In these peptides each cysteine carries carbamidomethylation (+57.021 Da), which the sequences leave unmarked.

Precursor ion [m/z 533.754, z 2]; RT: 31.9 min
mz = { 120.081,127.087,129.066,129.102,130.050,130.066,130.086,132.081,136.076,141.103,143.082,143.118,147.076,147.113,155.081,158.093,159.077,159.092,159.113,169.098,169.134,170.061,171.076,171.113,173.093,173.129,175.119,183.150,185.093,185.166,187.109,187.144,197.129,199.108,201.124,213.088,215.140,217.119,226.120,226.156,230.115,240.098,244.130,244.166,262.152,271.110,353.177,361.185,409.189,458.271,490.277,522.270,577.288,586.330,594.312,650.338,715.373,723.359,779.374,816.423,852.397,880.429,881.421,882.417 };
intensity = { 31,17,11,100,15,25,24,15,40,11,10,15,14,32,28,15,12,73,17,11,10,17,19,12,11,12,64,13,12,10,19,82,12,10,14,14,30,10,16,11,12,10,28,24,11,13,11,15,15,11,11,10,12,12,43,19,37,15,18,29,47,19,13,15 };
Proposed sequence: WTEQIM(+15.99)SR - 0.99
Chemical formula: C45H71N13O15S
Monoisotopic mass: 1065.4913 Da
Backbone bonds with an ion: 7 of 7
Neutral mass: 1065.493 Da
Order not shown by the fragments: none
Interpreted peaks:
* 158.093 = y1-17
* 159.092 = imm W
* 175.119 = y1
* 262.152 = y2
* 409.189 = y3
* 458.271 = y4-64
* 522.270 = y4
* 586.330 = y5-64
* 650.338 = y5
* 715.373 = y6-64
* 779.374 = y6
* 816.423 = y7-64
* 880.429 = y7

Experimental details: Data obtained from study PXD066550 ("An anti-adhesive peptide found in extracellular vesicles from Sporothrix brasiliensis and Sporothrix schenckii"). Species: Sporothrix sp. EVs lyophilized, bead-lysed in 8 M urea, reduced (DTT), alkylated (iodoacetamide), trypsin-digested, stage-tip desalted; nanoLC C18 90-min gradient on Orbitrap Exploris 480, DDA with HCD. The digestion used trypsin. MS/MS on Orbitrap Exploris 480, fragmentation by HCD.